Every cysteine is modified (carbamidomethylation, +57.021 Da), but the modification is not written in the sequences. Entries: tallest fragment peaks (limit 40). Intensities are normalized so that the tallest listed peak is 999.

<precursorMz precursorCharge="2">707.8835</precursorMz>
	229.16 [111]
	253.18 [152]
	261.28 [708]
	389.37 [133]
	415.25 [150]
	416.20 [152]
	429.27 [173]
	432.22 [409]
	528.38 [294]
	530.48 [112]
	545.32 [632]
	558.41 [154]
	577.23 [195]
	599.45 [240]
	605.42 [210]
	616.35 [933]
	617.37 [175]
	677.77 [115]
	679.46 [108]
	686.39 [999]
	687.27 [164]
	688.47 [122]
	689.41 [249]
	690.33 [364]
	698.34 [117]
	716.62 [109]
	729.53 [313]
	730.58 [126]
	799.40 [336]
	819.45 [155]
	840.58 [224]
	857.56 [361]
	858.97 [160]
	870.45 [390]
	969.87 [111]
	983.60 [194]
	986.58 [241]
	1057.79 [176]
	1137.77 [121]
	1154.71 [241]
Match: LDEAEQLALK(carb)GGK, 45%; alternatively LDEAEQIALK(carb)GGK, 45%
The I/L forms fit the peaks equally well.
Measured neutral mass: 1413.752 Da
Peaks accounted for (best match): b2 229.16, y3 261.28, y4-NH3 415.25, b4 429.27, y4 432.22, y5-NH3 528.38, y5 545.32, b5 558.41, y6-NH3 599.45, y6 616.35, y6 isotope 617.37, b6 686.39, b6 isotope 687.27, y7 729.53, y7 isotope 730.58, b7 799.40, y8-NH3 840.58, y8 857.56, b8 870.45, b9 983.60, y9 986.58, y10 1057.79, b10 1154.71

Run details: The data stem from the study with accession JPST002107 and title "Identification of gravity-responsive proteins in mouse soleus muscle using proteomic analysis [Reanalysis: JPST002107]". This one is from Mus musculus. Digested with trypsin. Instrument used: LTQ Orbitrap Elite. Fragmentation used: CID. Fragment m/z values are accurate only to about 0.5.